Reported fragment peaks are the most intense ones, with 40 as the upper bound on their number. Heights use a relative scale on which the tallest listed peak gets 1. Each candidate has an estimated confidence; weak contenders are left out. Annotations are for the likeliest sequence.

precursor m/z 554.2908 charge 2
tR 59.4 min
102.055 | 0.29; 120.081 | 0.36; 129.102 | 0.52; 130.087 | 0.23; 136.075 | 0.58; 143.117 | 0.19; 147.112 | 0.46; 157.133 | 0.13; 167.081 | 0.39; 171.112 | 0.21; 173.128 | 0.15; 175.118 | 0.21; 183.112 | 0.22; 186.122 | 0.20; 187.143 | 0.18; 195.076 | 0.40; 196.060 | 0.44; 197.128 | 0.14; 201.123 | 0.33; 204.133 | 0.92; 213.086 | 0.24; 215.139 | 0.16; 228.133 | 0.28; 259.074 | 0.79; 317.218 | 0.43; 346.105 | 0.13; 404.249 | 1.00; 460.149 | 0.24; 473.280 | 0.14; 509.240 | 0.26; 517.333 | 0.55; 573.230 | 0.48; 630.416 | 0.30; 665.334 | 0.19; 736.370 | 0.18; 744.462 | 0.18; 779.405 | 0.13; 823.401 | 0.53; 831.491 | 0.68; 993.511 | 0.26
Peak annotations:
147.112 y1
204.133 y2
317.218 y3
404.249 y4
517.333 y5
630.416 y6
744.462 y7
831.491 y8
129.102 y1-H2O
130.087 y1-NH3
186.122 y2-H2O
213.086 b2-CH4SO
259.074 b2-H2O
346.105 b3-H2O
460.149 b4-H2O
573.230 b5-H2O
102.055 a1
143.117 internal LG-CO
171.112 internal LG
173.128 internal LS-CO
183.112 internal LS-H2O
201.123 internal LS
228.133 internal NL
Call: EM(ox)SNLLSLGK
Conf.: 0.99
Next best: none
PTMs: oxidation on M2
Formula: C46H82N12O17S
Calculated monoisotopic mass: 1106.5642 Da
Error: +2.6 ppm
Share of listed intensity explained: 66%
Bond coverage: 8 of 9
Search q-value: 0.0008
Precursor neutral mass: 1106.567 Da

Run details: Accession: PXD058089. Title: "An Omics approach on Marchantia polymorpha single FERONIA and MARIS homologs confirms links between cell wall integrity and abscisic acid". Material from Marchantia polymorpha was analysed. Conditions of this sample: run type: fraction series; material: thallus with rhizoids; pooled conditions: Tak-1, Tak-2, Mpfer-1, Mpmri-1; extract: strong cation exchange fractionation; fraction: SCX fraction 5. The digestion used trypsin. Mass spectrometer: Q Exactive Plus. Fragmentation method: HCD.